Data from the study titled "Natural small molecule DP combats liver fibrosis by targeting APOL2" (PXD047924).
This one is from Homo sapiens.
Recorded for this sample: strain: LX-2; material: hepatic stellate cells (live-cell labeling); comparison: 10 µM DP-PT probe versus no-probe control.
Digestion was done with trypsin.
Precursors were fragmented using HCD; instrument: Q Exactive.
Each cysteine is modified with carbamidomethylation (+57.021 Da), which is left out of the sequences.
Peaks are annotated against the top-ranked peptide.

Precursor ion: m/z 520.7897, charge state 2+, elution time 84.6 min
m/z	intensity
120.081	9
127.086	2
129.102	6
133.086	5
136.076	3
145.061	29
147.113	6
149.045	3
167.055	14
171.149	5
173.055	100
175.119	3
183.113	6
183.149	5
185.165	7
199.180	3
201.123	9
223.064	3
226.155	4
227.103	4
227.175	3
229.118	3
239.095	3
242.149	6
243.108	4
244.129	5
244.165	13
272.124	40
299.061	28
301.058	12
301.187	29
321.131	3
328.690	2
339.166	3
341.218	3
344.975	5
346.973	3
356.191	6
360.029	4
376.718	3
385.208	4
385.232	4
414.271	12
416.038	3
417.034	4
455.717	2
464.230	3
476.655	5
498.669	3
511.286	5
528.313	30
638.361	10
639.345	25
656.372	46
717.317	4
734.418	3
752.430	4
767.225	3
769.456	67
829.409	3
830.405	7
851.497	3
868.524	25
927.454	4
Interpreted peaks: 147.113 (y1), 244.165 (y2), 301.187 (y3), 414.271 (y4), 528.313 (y5), 656.372 (y6), 328.690 (y6++), 769.456 (y7), 385.232 (y7++), 868.524 (y8), 173.055 (b1), 272.124 (b2), 385.208 (b3), 129.102 (y1-H2O), 226.155 (y2-H2O), 511.286 (y5-NH3), 639.345 (y6-NH3), 752.430 (y7-NH3), 376.718 (y7-NH3++), 851.497 (y8-NH3), 145.061 (a1), 244.129 (a2), 242.149 (LQ internal), 243.108 (QN internal), 341.218 (VLQ internal), 356.191 (LQN internal)
Match: [Carbamyl]-EVLQNLGPK
Assignment confidence: 90%
Molecular formula: C45H77N13O15
Theoretical neutral mass: 1039.5662 Da
Mass error: -1.3 ppm
Intensity explained: 71%
Cleavages seen: 8 of 8
Source protein: Isoform LCRMP-4 of Dihydropyrimidinase-related protein 3 (DPYSL3, Q14195-2)
Residues: 117-125
Organism: Homo sapiens
Residues the ladder does not order: none